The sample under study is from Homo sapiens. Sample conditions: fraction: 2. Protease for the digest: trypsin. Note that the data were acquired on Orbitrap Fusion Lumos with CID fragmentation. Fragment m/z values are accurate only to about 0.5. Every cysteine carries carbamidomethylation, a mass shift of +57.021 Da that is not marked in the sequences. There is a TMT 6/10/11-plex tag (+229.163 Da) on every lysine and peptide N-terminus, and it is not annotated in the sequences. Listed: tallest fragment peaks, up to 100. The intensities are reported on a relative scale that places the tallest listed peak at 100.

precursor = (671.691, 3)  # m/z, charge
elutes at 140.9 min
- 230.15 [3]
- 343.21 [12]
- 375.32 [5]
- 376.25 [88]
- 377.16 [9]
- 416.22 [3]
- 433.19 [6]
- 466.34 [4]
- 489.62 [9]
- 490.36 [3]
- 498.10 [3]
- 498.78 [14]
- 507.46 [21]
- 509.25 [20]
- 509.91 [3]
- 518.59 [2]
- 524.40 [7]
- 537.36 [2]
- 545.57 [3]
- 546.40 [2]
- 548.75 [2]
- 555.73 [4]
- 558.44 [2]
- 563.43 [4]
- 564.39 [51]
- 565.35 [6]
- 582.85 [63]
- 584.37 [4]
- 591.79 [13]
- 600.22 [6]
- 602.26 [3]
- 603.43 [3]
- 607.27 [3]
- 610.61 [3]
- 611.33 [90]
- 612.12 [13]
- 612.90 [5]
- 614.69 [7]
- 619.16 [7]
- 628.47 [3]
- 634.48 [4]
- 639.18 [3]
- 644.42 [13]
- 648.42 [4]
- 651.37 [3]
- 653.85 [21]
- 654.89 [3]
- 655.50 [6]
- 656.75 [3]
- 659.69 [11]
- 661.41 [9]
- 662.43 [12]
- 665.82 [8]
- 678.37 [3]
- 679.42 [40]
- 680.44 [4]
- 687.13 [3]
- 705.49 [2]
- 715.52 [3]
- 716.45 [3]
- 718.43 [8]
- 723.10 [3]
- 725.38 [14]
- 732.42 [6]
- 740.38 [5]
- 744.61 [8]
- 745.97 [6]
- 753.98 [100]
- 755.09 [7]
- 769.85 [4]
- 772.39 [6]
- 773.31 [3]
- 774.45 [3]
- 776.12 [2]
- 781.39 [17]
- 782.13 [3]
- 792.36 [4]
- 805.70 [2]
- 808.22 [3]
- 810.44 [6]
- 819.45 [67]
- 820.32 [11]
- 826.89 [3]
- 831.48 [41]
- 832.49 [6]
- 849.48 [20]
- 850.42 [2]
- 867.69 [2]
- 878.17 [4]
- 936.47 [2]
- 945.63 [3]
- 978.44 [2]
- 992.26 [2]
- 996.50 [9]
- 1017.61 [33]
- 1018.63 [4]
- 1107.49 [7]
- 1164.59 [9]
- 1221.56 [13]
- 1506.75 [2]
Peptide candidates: {"IPDYLWM(+15.99)GLDGMK": "secure, 99%"}
Molecular formula: C87[13C]8H147N17[15N]2O24S2; Monoisotopic mass: 2012.0517 Da; Matched intensity: 70%; Backbone bonds with an ion: 10 of 12; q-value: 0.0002; Protein match: Lanosterol synthase (LSS, P48449); Residues: 365-377; Stretches of unproven order: P2-Y4
Fragment matches: 343.21 -> b1, 376.25 -> y1, 377.16 -> y1 13C, 498.78 -> y7^2, 507.46 -> y2, 509.25 -> b6^2, 537.36 -> b3-H2O, 564.39 -> y3, 565.35 -> y3 13C, 582.85 -> b7^2, 591.79 -> y8^2, 611.33 -> b8^2, 648.42 -> y9^2, 661.41 -> y4-H2O, 662.43 -> y4-NH3, 679.42 -> y4, 680.44 -> y4 13C, 718.43 -> b4, 725.38 -> b10^2, 753.98 -> b11^2, 774.45 -> y5-H2O, 792.36 -> y5, 819.45 -> b12^2, 831.48 -> b5, 849.48 -> y6, 850.42 -> y6 13C, 996.50 -> y7, 1017.61 -> b6, 1018.63 -> b6 13C, 1164.59 -> b7, 1221.56 -> b8, 1506.75 -> b11